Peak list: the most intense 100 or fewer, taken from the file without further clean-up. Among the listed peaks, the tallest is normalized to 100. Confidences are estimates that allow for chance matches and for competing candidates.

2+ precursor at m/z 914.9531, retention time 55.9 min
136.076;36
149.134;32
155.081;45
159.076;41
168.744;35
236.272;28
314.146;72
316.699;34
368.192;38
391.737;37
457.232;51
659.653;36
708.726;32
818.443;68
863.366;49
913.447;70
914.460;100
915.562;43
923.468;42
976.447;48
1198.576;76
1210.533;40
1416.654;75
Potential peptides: {"GANAVGYTNYPDNVVFK": "45%"}
Observed mass: 1827.892 Da
Identified fragments:
- 136.08: immonium Y
- 314.15: b4
- 818.44: y7
- 1416.65: y12

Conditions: The analysed material came from Homo sapiens. The protease here was trypsin. Instrument = LTQ Orbitrap; fragmentation = HCD.